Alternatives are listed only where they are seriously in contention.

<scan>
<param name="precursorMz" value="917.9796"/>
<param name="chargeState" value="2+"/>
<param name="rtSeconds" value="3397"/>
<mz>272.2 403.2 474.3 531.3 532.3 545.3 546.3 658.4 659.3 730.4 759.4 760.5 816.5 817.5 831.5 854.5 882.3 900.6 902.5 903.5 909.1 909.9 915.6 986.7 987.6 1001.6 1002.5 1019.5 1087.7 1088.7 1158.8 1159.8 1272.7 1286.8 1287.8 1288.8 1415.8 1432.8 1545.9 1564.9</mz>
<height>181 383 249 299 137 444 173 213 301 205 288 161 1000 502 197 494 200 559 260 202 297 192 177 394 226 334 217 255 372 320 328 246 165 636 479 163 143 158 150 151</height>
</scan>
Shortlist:
* YGGATVGAATAVGTIAAMPR: 99%
Modifications: none | Calculated mass: 1833.9407 Da | Mass error: +2.1 ppm | Share of listed intensity explained: 83% | Cleavages seen: 12 of 19 | Organism: Cutibacterium granulosum
Identified fragments:
y8: 816.5
y14: 1286.8
y8 isotope: 817.5
y14 isotope: 1287.8
y5: 545.3
y10: 986.7
y3: 403.2
y11: 1087.7
b12-H2O: 1001.6
y12: 1158.8
y11 isotope: 1088.7
b8-H2O: 659.3
b6-H2O: 531.3
p-H2O^2: 909.1
y7: 759.4
b11-H2O: 902.5
b12: 1019.5
y4: 474.3
y12 isotope: 1159.8
y10 isotope: 987.6
b12-H2O isotope: 1002.5
y6: 658.4
b9-H2O: 730.4
b10-H2O: 831.5
y2: 272.2
y9: 915.6
y5 isotope: 546.3
b15-H2O: 1272.7
y7 isotope: 760.5
b17: 1432.8
b18-H2O: 1545.9
b17-NH3: 1415.8
b6-H2O isotope: 532.3

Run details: The sample is from Cutibacterium granulosum DSM 20700. The proteins had been digested by trypsin. The fragmentation method was CID, and the measurements were made on Orbitrap Fusion Lumos. Fragments were measured at unit resolution, so match them within 0.5 m/z.